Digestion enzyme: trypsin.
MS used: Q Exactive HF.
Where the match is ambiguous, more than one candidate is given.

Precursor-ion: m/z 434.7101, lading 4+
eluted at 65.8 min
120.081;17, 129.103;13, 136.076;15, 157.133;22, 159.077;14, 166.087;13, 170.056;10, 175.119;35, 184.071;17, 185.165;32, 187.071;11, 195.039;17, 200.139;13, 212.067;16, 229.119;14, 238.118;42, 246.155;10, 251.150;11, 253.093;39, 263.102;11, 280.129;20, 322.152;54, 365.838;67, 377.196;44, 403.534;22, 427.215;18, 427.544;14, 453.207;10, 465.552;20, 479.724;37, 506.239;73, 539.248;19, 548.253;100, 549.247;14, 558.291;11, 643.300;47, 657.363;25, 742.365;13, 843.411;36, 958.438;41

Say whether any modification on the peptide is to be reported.
No.

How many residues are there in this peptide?
A total of 15 residues.

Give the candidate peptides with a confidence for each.
* NNLDAIHDTVHEMAR [near certain, 99%]

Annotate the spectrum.
int. DA-CO 159.077, y1 175.119, int. DA 187.071, b2-NH3 212.067, int. LD 229.119, y2 246.155, int. IH 251.150, int. HD 253.093, y5 2+ 322.152, y9 3+ 365.838, y3 377.196, y10 3+ 403.534, y11 3+ 427.215, int. HDTV 453.207, y12 3+ 465.552, y8 2+ 479.724, y4 506.239, y9-H2O 2+ 539.248, y9 2+ 548.253, y5 643.300, y6 742.365, y7 843.411, y8 958.438

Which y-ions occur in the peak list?
y1, y2, y3, y4, y5, y6, y7, y8, y9, y10, y11 and y12.

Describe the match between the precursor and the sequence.
Calculated m/z 434.7100 implies an error of +0.3 ppm.

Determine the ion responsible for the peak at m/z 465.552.
m/z 465.552 is y12 3+: the last 12 residues (DAIHDTVHEMAR), charge 3+.

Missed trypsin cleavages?
No site was missed.